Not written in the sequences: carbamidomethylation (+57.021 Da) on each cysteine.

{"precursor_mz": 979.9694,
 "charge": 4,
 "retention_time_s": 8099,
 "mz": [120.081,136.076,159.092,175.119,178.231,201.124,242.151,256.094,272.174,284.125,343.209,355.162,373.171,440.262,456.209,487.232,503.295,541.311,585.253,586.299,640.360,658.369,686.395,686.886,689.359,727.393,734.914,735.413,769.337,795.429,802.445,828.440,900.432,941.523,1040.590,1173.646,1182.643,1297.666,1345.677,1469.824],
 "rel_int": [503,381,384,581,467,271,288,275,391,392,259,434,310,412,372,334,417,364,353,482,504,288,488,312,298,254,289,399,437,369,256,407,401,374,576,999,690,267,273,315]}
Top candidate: LQNSAIIATPEQLQAAYEDGFHQCDAGWLADQTVR (60%)
Fragment matches: 175.119 [y1], 120.081 [imm(F)], 503.295 [y4], 159.092 [imm(W)], 136.076 [imm(Y)], 689.359 [y6], 242.151 [b2], 802.445 [y7]

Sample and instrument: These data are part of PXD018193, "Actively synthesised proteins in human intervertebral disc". The analysed material came from Homo sapiens. Conditions of this sample: material: nucleus pulposus; treatment: ex vivo explant culture with heavy arginine and lysine in hypoxia (1% oxygen); time: 7 days; medium: arginine- and lysine-free alpha-MEM with 10% dialysed FBS, Arg6 and Lys4. Proteins were digested with trypsin. Tandem mass spectra were obtained on Orbitrap Fusion Lumos by means of HCD fragmentation.